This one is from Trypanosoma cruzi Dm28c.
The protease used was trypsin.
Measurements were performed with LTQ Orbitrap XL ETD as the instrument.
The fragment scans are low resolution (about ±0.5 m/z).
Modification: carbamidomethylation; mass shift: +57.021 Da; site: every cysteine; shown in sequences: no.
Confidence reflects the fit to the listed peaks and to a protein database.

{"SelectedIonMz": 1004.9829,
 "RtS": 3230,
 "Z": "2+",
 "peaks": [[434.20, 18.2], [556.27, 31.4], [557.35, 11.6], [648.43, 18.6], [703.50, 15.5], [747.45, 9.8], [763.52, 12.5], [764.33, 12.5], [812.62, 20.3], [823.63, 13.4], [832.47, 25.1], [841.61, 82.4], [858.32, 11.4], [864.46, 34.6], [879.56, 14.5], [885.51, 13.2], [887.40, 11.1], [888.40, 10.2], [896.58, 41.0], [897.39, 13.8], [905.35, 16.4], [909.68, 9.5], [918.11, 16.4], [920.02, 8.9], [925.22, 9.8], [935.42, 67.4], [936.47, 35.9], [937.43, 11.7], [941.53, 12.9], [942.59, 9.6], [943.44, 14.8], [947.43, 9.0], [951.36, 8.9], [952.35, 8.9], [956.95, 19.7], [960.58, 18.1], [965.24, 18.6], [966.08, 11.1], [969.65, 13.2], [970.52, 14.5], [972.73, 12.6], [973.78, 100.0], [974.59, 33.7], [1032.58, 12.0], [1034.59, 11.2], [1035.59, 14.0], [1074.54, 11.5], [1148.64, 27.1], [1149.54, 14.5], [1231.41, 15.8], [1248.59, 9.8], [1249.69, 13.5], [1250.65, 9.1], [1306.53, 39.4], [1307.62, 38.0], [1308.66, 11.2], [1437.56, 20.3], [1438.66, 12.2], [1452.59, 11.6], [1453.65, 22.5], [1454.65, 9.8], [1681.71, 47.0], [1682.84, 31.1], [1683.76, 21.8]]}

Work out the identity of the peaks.
434.20 is y3 | 648.43 is y5 | 763.52 is y6 | 864.46 is y7 | 935.42 is y8 | 1034.59 is y9 | 1148.64 is y10 | 1249.69 is y11 | 1306.53 is y12 | 1437.56 is y13 | 1681.71 is y15 | 841.61 is y15^2+ | 905.35 is y16^2+ | 969.65 is y17^2+ | 703.50 is b6 | 1074.54 is b10 | 896.58 is y16-18^2+ | 936.47 is y8 isotope | 1149.54 is y10 isotope | 1250.65 is y11 isotope | 1307.62 is y12 isotope | 1438.66 is y13 isotope | 1682.84 is y15 isotope

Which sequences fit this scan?
AQQPFMGTNVATDTLCVR
Confidence: firm